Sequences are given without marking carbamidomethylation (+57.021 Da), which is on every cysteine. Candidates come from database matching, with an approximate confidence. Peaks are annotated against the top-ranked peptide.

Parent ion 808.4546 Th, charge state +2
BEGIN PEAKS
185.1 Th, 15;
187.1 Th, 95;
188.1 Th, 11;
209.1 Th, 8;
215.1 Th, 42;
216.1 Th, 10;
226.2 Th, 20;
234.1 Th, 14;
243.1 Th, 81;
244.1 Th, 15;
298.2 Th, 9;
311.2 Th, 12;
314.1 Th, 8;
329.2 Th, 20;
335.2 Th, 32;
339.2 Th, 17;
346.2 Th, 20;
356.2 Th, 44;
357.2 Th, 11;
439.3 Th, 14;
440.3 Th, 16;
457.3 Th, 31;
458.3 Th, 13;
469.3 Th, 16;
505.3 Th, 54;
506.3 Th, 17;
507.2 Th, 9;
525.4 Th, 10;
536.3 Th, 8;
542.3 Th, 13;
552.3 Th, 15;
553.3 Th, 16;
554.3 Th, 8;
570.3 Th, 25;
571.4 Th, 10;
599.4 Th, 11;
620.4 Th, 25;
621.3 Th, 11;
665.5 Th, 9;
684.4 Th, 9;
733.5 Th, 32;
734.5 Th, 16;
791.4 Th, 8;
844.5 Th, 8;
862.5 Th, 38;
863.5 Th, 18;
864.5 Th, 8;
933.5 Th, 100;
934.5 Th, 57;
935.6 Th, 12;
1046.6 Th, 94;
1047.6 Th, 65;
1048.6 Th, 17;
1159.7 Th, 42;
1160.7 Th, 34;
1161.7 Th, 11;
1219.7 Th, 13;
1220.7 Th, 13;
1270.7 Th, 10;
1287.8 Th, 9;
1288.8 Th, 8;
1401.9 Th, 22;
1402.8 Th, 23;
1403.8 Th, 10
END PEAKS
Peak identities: 234.1 y2; 335.2 y3; 505.3 y5; 620.4 y6; 733.5 y7; 862.5 y8; 933.5 y9; 1046.6 y10; 1159.7 y11; 1287.8 y12; 1401.9 y13; 215.1 b2; 329.2 b3; 457.3 b4; 570.3 b5; 1270.7 y12-17; 311.2 b3-18; 439.3 b4-18; 440.3 b4-17; 552.3 b5-18; 553.3 b5-17; 665.5 b6-18; 187.1 a2; 542.3 a5; 458.3 b4+i; 506.3 y5+i; 571.4 b5+i; 621.3 y6+i; 734.5 y7+i; 863.5 y8+i; 934.5 y9+i; 1047.6 y10+i; 1160.7 y11+i; 1288.8 y12+i; 1402.8 y13+i
Call: TINQLLAELDGLTSK
Estimated confidence: 99%
Lower-ranked matches: n/a
PTMs: none; Chemical formula: C70H122N18O25; Calculated mass: 1614.8829 Da; Share of listed intensity explained: 70%; Bond coverage: 11 of 14; Residues the ladder does not order: T1-I2, G11-L12, S14-K15

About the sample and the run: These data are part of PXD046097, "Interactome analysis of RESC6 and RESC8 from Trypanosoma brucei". organism=Trypanosoma brucei. Recorded for this sample: strain: procyclic form 29-13; material: mitochondrial extract; extract: streptavidin pulldown of biotinylated proteins; genotype: RESC6-TurboID, RESC14 RNAi. Digestion: trypsin. MS instrument: Orbitrap Fusion Lumos | fragmentation: HCD. Fragment tolerance: 0.5 m/z.